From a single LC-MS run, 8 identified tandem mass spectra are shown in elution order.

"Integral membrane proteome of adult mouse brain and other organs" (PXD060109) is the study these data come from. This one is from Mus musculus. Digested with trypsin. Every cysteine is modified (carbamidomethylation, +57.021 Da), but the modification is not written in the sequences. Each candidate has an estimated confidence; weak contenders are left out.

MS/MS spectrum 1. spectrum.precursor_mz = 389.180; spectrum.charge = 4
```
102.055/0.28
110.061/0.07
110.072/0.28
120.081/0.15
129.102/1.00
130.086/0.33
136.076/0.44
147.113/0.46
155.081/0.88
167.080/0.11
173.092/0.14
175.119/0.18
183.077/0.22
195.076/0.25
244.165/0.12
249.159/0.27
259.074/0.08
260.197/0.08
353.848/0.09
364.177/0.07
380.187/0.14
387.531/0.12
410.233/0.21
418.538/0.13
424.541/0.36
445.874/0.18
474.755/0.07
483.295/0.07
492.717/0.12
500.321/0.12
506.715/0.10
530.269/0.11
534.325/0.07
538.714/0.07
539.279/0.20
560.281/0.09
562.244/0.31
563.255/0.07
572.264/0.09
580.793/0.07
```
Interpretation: EAEM(+15.99)EEHREHIK (confidence 90%)
Modifications: oxidation on M4
Matched intensity: 41%
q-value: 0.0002
Observed mass: 1552.691 Da
Fragment ions: 102.055 = a1, 110.072 = imm H, 129.102 = y1-H2O, 130.086 = y1-NH3, 147.113 = y1, 173.092 = a2, 183.077 = b2-H2O, 260.197 = y2, 410.233 = y6++, 474.755 = y7++, 530.269 = y8-H2O++, 539.279 = y8++

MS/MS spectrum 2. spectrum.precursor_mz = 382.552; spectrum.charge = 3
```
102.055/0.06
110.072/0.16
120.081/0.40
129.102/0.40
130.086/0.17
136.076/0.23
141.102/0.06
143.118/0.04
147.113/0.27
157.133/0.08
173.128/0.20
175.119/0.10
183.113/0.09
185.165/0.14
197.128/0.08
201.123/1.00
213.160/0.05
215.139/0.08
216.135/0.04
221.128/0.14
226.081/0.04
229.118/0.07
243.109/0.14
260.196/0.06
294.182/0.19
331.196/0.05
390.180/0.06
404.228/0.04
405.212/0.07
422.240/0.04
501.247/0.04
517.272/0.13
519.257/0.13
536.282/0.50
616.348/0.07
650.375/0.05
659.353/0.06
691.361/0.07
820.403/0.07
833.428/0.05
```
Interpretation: IVLEDDVSKK (confidence 90%)
Modifications: none
Matched intensity: 22%
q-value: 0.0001
Observed mass: 1144.634 Da
Fragment ions: 102.055 = imm E, 129.102 = y1-H2O, 130.086 = y1-NH3, 147.113 = y1, 185.165 = a2, 213.160 = b2, 691.361 = y6, 820.403 = y7

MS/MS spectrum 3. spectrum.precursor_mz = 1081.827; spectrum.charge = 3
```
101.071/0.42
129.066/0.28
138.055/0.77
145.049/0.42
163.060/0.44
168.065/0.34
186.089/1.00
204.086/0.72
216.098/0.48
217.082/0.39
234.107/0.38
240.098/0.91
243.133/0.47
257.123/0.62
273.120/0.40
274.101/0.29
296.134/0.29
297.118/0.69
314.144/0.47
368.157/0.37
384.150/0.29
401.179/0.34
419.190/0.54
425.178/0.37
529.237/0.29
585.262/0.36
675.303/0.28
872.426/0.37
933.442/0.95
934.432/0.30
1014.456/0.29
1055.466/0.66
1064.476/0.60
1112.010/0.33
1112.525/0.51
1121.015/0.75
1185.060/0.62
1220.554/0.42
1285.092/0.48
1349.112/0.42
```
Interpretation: LEGQSPPHSPPKGPEEDDETIQAEQQQGQS (confidence 90%)
Modifications: none
Matched intensity: 60%
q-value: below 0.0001
Observed mass: 3242.459 Da
Fragment ions: 101.071 = imm Q, 186.089 = internal GQ, 216.098 = y2-H2O, 217.082 = y2-NH3, 234.107 = y2, 243.133 = b2, 257.123 = internal QQ, 273.120 = y3-H2O, 274.101 = y3-NH3, 314.144 = internal QQG, 401.179 = y4-H2O, 419.190 = y4, 529.237 = y5-H2O, 675.303 = y6, 933.442 = b9, 1055.466 = b20-H2O++, 1064.476 = b20++, 1112.010 = b21-H2O++, 1121.015 = b21++, 1185.060 = b22++, 1220.554 = b23++, 1285.092 = b24++, 1349.112 = b25++

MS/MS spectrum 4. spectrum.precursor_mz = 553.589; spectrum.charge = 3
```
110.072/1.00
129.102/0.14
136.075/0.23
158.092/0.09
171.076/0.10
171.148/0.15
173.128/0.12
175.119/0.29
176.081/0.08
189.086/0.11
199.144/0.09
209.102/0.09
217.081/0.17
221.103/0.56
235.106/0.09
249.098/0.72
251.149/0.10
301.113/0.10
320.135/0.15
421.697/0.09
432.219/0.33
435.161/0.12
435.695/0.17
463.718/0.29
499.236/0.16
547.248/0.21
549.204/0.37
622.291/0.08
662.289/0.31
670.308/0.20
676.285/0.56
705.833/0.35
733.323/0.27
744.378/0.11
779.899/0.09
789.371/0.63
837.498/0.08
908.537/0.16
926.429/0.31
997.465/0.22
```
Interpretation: (-17.03)-QHADNIAHLEDAGER (confidence 99%)
Modifications: cyclisation to pyroglutamate on the N-terminus
Matched intensity: 80%
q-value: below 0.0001
Observed mass: 1657.745 Da
Fragment ions: 110.072 = imm H, 158.092 = y1-NH3, 175.119 = y1, 209.102 = internal HA, 221.103 = a2, 249.098 = b2, 251.149 = internal HL, 301.113 = internal ADN, 320.135 = b3, 432.219 = y4, 435.161 = b4, 435.695 = b8++, 463.718 = y8++, 499.236 = y9++, 547.248 = y5, 549.204 = b5, 662.289 = b6, 670.308 = y12++, 676.285 = y6, 705.833 = y13++, 733.323 = b7, 789.371 = y7, 926.429 = y8, 997.465 = y9

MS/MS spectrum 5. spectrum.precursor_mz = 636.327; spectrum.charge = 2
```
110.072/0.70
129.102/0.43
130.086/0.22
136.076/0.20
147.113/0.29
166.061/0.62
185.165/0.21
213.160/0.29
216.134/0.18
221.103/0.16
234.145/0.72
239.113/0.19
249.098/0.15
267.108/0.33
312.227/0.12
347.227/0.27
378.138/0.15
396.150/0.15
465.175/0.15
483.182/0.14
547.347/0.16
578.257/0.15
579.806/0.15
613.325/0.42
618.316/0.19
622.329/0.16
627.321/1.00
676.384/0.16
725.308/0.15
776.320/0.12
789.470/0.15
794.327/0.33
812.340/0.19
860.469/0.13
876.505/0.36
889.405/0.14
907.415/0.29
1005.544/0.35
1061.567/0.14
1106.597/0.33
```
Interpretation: THEDLLSESIK (confidence 95%)
Modifications: none
Matched intensity: 40%
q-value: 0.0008
Observed mass: 1270.639 Da
Fragment ions: 110.072 = imm H, 129.102 = y1-H2O, 130.086 = y1-NH3, 147.113 = y1, 221.103 = b2-H2O, 239.113 = b2, 347.227 = y3, 465.175 = b4-H2O, 483.182 = b4, 578.257 = b5-H2O, 627.321 = p-H2O++, 676.384 = y6, 789.470 = y7, 907.415 = b8-H2O

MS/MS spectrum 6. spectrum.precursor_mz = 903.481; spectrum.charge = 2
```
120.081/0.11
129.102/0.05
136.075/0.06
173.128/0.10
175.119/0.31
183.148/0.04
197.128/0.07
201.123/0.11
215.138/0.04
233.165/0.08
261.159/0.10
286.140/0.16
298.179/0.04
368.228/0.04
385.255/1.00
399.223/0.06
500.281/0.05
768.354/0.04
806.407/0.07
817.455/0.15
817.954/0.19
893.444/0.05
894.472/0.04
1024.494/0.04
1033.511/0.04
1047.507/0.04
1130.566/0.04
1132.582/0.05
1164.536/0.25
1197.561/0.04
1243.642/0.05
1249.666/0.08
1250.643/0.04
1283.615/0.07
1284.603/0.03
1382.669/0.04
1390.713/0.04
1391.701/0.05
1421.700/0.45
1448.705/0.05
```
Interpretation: GDLLFLTNFREDPIR (confidence 90%)
Modifications: none
Matched intensity: 69%
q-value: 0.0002
Observed mass: 1804.947 Da
Fragment ions: 120.081 = imm F, 175.119 = y1, 197.128 = internal LT-H2O, 215.138 = internal LT, 233.165 = internal LF-CO, 261.159 = internal LF, 286.140 = b3, 368.228 = y3-NH3, 385.255 = y3, 399.223 = b4, 500.281 = y4, 817.455 = y13++, 817.954 = y13++ isotope, 894.472 = p-H2O++, 1130.566 = y9-NH3, 1243.642 = y10-NH3, 1390.713 = y11-NH3, 1421.700 = b12

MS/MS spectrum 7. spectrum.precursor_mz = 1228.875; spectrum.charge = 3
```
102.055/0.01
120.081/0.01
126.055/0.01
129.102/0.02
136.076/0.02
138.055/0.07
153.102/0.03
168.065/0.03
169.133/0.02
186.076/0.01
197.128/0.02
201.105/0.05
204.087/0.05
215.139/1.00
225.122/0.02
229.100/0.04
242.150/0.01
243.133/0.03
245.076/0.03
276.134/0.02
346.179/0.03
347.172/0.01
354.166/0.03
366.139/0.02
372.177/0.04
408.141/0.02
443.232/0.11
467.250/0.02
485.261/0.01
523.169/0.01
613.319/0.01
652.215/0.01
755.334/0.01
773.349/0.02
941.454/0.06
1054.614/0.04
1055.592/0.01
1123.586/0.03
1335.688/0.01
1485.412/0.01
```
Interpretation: ELELQCLDGDDAKVTFDEENGLDEYDEVPMPV (confidence 90%)
Modifications: only the fixed ones
Matched intensity: 77%
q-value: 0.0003
Observed mass: 3683.603 Da
Fragment ions: 102.055 = a1, 120.081 = imm F, 136.076 = imm Y, 197.128 = y2-H2O, 201.105 = internal PM-CO, 215.139 = y2, 225.122 = b2-H2O, 229.100 = internal PM, 242.150 = internal LQ, 243.133 = b2, 245.076 = internal DE, 346.179 = y3, 354.166 = b3-H2O, 372.177 = b3, 408.141 = internal DEY, 443.232 = y4, 467.250 = b4-H2O, 485.261 = b4, 523.169 = internal DEYD, 613.319 = b5, 755.334 = b6-H2O, 773.349 = b6

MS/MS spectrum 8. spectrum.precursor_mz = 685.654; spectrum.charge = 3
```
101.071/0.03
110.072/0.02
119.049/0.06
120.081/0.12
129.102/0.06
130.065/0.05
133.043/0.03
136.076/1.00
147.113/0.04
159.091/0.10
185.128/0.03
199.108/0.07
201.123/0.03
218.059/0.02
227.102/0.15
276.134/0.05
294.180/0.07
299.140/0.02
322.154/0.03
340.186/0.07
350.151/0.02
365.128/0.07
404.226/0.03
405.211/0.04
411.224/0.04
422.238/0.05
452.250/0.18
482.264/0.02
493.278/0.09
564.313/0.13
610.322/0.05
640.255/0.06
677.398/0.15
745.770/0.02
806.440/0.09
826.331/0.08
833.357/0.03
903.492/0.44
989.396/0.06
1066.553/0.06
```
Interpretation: FGCFQWYYPELAAQFK (confidence 99%)
Modifications: only the fixed ones
Matched intensity: 94%
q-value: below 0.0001
Observed mass: 2053.940 Da
Fragment ions: 101.071 = imm Q, 120.081 = imm F, 129.102 = y1-H2O, 133.043 = imm C(cam), 136.076 = imm Y, 147.113 = y1, 159.091 = imm W, 185.128 = internal LA, 199.108 = internal PE-CO, 218.059 = internal GC, 227.102 = internal PE, 276.134 = internal FQ, 294.180 = y2, 322.154 = internal WY-CO, 340.186 = internal PEL, 350.151 = internal WY, 365.128 = b3, 404.226 = y3-H2O, 405.211 = y3-NH3, 411.224 = internal PELA, 422.238 = y3, 452.250 = y8++, 482.264 = internal PELAA, 493.278 = y4, 564.313 = y5, 610.322 = internal PELAAQ, 640.255 = b5, 677.398 = y6, 806.440 = y7, 826.331 = b6, 903.492 = y8, 989.396 = b7, 1066.553 = y9